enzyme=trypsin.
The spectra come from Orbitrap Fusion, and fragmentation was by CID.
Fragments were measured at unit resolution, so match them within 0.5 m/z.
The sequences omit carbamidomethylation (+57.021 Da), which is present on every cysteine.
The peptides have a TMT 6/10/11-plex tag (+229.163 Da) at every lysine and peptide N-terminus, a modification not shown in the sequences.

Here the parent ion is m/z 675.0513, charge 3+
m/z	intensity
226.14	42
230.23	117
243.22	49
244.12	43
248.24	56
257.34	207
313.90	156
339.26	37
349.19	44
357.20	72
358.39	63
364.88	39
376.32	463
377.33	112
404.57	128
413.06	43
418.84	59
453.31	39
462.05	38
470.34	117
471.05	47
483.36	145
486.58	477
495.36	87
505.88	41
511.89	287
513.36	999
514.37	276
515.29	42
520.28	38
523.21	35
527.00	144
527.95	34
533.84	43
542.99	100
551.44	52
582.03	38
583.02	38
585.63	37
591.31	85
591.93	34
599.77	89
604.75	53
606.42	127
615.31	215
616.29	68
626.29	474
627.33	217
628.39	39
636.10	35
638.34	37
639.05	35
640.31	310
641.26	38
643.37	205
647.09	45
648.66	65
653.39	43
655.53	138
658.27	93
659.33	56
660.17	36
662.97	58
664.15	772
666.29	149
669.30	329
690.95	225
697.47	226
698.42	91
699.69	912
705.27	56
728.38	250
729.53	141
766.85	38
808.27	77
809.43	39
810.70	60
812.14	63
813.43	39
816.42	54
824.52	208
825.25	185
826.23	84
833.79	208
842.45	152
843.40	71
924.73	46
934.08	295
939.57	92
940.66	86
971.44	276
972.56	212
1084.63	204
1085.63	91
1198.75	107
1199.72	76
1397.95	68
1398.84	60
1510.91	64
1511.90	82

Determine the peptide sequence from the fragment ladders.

The precursor has m/z 675.0513 and charge 3+, which gives a neutral mass of 2022.132 Da.

y ladder, starting at 19.018 for water plus a proton, read from the C-terminus:
y1 376.32: +357.30 = K(+229.16)
y2 513.36: +137.04 = H
y3 626.29: +112.93 = L/I
y4 697.47: +71.18 = A
y6 939.57: +242.10 = possibly E + L/I, or N + Q
The gap from the last y ion to the whole peptide (MH+) is 1083.57, which corresponds to unidentified residues

The b ladder begins at 1.007 (a proton) and is read from the N-terminus:
b(n) 615.31: +614.30 = unidentified residues
b(n) 728.38: +113.07 = L/I
b(n) 842.45: +114.07 = N
b(n) 971.44: +128.99 = E
b(n) 1084.63: +113.19 = L/I
b(n) 1198.75: +114.12 = N
b(n) 1510.91: +312.16 = maybe R + R
From the end of the b ladder to the whole peptide (MH+, less water): 494.22 = possibly H + K(+229.16)

Joining the ladders at b 1198.75 and y 697.47: 127.93 = Q

The steps fix (614.30 Da)LNELNQALHK, where a mass stands for residues that they leave open. L stands for leucine or isoleucine, which have the same mass.

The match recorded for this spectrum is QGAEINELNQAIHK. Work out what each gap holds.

614.30 = [TMT6plex]-QGAE (calculated 614.323)
Its calculated mass is 2022.126 Da, and the precursor gives 2022.132.

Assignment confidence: very high, 99%
Peak annotations: {"376.32": "y_1", "513.36": "y_2", "257.34": "y_2(2+)", "626.29": "y_3", "313.90": "y_3(2+)", "697.47": "y_4", "349.19": "y_4(2+)", "939.57": "y_6", "527.00": "y_7(2+)", "648.66": "y_9(2+)", "833.79": "y_13(2+)", "615.31": "b_4", "728.38": "b_5", "842.45": "b_6", "971.44": "b_7", "486.58": "b_7(2+)", "1084.63": "b_8", "542.99": "b_8(2+)", "1198.75": "b_9", "599.77": "b_9(2+)", "664.15": "b_10(2+)", "699.69": "b_11(2+)", "1510.91": "b_12", "495.36": "y_2-18", "470.34": "y_6(2+) or y_10(3+)", "669.30": "parent-18(3+)", "377.33": "y_1 M+1", "514.37": "y_2 M+1", "616.29": "b_4 M+1", "627.33": "y_3 M+1", "698.42": "y_4 M+1", "729.53": "b_5 M+1", "843.40": "b_6 M+1", "972.56": "b_7 M+1", "1085.63": "b_8 M+1", "1199.72": "b_9 M+1"}